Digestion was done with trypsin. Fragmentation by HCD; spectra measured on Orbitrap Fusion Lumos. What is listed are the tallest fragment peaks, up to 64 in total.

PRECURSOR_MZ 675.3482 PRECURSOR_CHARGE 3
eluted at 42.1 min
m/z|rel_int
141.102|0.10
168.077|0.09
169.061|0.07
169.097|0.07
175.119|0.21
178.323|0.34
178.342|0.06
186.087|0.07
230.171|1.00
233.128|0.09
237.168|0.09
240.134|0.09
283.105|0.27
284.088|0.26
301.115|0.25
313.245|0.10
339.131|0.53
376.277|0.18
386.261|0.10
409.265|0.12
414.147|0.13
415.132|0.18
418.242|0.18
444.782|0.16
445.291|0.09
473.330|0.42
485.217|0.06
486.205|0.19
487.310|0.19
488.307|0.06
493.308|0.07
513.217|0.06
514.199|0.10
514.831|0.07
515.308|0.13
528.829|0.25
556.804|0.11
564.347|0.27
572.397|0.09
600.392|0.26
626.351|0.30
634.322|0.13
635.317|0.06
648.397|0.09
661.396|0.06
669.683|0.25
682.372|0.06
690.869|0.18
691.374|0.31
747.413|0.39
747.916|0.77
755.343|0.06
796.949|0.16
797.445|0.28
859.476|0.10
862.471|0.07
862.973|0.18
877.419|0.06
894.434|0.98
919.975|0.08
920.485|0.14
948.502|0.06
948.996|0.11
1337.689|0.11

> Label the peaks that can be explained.
230.171: whole tag, 894.434: y8, 747.413: y11++, 626.351: y9++, 797.445: y12++ isotope, 283.105: b3-H2O, 284.088: b3-NH3, 600.392: int LEK(tmt), 669.683: precursor-NH3+++, 301.115: b3, 175.119: y1, 418.242: y4, 415.132: b4-NH3, 690.869: y10++, 796.949: y12++, 920.485: y14++ isotope, 414.147: b4-H2O, 634.322: y6, 556.804: b8-H2O++, 948.996: y15++ isotope, 514.199: b5-NH3, 168.077: b2-H2O, 919.975: y14++, 169.061: b2-NH3, 862.471: y13++, 186.087: b2, 877.419: y8-NH3, 948.502: y15++, 755.343: b7-H2O, 513.217: b5-H2O

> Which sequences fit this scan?
QGDMVLEK(tmt)PYSEATAR
Estimated confidence: 99%

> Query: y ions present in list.
y1, y4, y6, y8, y9, y10, y11, y12, y13, y14 and y15.